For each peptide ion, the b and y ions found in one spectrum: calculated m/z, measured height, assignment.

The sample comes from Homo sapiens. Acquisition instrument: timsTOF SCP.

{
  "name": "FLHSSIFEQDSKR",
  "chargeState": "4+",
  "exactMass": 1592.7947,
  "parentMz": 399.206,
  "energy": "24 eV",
  "mzs": [303.214, 317.169, 381.691, 390.246, 398.219, 455.225, 485.251, 505.273, 572.283, 633.331, 762.374],
  "intensities": [22, 100, 51, 59, 50, 44, 48, 68, 53, 19, 85],
  "assignment": ["y2+", "y5++", "y6++", "y3+", "b3+", "y7++", "b4+", "y4+", "b5+", "y5+", "y6+"]
}

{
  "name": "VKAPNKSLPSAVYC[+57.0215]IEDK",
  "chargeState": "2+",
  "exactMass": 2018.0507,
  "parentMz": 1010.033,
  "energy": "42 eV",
  "mzs": [262.140, 299.208, 504.266, 510.303, 638.398, 664.297, 725.430, 838.515, 1181.551],
  "intensities": [79, 63, 63, 81, 100, 74, 44, 41, 50],
  "assignment": ["y2+", "b3+", "y4+", "b5+", "b6+", "y5+", "b7+", "b8+", "y10+"]
}

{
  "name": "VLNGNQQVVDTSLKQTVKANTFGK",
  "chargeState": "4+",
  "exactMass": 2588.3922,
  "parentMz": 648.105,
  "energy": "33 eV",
  "mzs": [204.134, 327.203, 351.203, 383.216, 452.250, 498.267, 547.304, 566.293, 611.351, 626.326, 637.330, 667.893, 711.409, 754.384, 761.933, 765.425, 819.446, 853.453, 864.494, 868.981, 918.515, 965.541, 977.042, 982.544, 1093.600],
  "intensities": [51, 43, 89, 76, 48, 51, 97, 35, 51, 49, 66, 74, 62, 41, 43, 37, 76, 49, 37, 47, 100, 23, 72, 24, 54],
  "assignment": ["y2+", "b3+", "y3+", "y7++", "y4+", "b5+", "y10++", "y5+", "y11++", "b6+", "y6+", "y12++", "y13++", "b7+", "y14++", "y7+", "y15++", "b8+", "y8+", "y16++", "y17++", "y9+", "b18++", "y18++", "y10+"]
}

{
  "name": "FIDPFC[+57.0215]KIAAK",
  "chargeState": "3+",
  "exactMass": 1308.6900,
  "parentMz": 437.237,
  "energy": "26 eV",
  "mzs": [376.187, 402.271, 419.236, 467.763, 473.239, 525.276, 530.366, 690.397, 837.465],
  "intensities": [22, 29, 62, 72, 21, 100, 23, 28, 49],
  "assignment": ["b3+", "y4+", "y7++", "y8++", "b4+", "y9++", "y5+", "y6+", "y7+"]
}

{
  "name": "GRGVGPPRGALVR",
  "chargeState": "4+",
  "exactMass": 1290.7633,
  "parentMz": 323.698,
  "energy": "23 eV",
  "mzs": [271.151, 274.187, 384.746, 427.241, 433.272, 461.783, 515.330],
  "intensities": [46, 50, 68, 72, 42, 54, 100],
  "assignment": ["b3+", "y2+", "y7++", "b5+", "y8++", "y9++", "y5+"]
}

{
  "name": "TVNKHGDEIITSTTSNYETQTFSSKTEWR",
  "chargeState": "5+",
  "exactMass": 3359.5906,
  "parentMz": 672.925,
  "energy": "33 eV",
  "mzs": [201.123, 296.148, 315.166, 360.195, 361.198, 376.688, 441.209, 443.261, 447.227, 490.241, 497.751, 520.762, 554.293, 571.285, 580.320, 591.289, 604.817, 635.315, 637.342, 648.333, 685.839, 698.857, 719.383, 749.381, 750.360, 752.369, 792.897, 806.416, 831.892, 849.918, 881.411, 888.913, 893.448, 931.450, 932.429, 982.953, 994.495, 995.971, 1033.477, 1040.516, 1076.993, 1107.579, 1127.517, 1141.564, 1208.627, 1269.622, 1370.670, 1396.707],
  "intensities": [26, 9, 26, 33, 65, 43, 77, 16, 64, 56, 33, 49, 86, 42, 27, 100, 43, 16, 28, 32, 63, 17, 30, 24, 49, 14, 19, 61, 68, 25, 43, 37, 96, 36, 32, 14, 50, 22, 34, 32, 26, 17, 12, 12, 23, 16, 10, 26],
  "assignment": ["b2+", "y4++", "b3+", "y5++", "y2+", "b7++", "b8++", "b4+", "y7++", "y3+", "b9++", "y8++", "b10++", "y9++", "b5+", "y4+", "b11++", "y10++", "b6+", "b12++", "y11++", "b13++", "y5+", "b14++", "y12++", "b7+", "b15++", "y6+", "y13++", "b16++", "b8+", "y14++", "y7+", "b17++", "y15++", "y16++", "b9+", "b18++", "y17++", "y8+", "y18++", "b10+", "y19++", "y9+", "b11+", "y10+", "y11+", "b13+"]
}

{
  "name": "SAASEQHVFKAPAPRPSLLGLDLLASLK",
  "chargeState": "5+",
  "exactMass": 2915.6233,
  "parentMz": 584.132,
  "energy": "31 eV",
  "mzs": [260.197, 317.146, 347.229, 418.266, 531.350, 578.791, 627.317, 644.434, 711.306, 759.461, 810.374, 832.509, 872.545, 916.554, 957.442],
  "intensities": [40, 38, 100, 50, 57, 65, 52, 29, 35, 46, 14, 35, 26, 50, 55],
  "assignment": ["y2+", "b4+", "y3+", "y4+", "y5+", "b11++", "b12++", "y6+", "b7+", "y7+", "b8+", "y16++", "y8+", "y18++", "b9+"]
}

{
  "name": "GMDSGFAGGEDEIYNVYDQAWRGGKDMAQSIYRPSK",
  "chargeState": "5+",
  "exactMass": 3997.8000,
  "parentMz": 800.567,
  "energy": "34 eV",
  "mzs": [304.096, 331.198, 391.128, 425.743, 487.299, 525.291, 590.811, 595.218, 650.362, 666.255, 723.277, 763.446, 769.393, 850.478, 909.341, 976.002, 1049.574, 1097.545, 1153.410, 1179.076, 1180.614, 1266.494],
  "intensities": [45, 75, 76, 76, 57, 81, 100, 32, 39, 83, 49, 27, 10, 14, 70, 50, 53, 49, 47, 67, 45, 12],
  "assignment": ["b3+", "y3+", "b4+", "y7++", "y4+", "y9++", "y10++", "b6+", "y5+", "b7+", "b8+", "y6+", "y14++", "y7+", "b10+", "y17++", "y9+", "y19++", "b12+", "y20++", "y10+", "b13+"]
}